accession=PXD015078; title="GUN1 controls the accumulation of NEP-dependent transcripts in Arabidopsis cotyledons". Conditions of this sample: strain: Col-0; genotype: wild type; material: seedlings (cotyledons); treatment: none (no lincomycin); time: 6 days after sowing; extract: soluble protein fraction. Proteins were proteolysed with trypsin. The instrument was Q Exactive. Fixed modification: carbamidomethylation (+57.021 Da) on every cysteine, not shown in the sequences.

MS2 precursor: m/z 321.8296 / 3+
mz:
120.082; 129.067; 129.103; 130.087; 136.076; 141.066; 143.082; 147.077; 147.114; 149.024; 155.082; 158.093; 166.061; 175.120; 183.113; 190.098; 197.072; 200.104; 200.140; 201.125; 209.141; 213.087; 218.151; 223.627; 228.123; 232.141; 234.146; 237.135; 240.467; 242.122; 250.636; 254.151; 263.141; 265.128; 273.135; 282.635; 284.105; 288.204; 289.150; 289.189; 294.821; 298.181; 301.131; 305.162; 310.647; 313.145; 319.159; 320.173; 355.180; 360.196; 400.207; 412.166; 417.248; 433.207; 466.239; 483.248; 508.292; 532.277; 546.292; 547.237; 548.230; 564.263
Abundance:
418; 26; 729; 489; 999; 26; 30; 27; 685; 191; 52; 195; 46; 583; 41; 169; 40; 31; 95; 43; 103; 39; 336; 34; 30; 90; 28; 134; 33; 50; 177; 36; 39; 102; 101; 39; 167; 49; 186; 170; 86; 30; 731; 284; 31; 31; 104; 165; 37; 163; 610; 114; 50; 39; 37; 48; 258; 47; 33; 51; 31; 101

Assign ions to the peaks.
129.10,y1-H2O+
130.09,y1-NH3+
136.08,immonium Y
147.11,y1+
200.14,y2-H2O+
201.13,y2-NH3+
218.15,y2+
273.14,a2+
289.19,y3+
301.13,b2+
417.25,y4+
547.24,b4+

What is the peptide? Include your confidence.
1. YHVM(ox)QAAK, 98%

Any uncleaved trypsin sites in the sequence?
None were missed.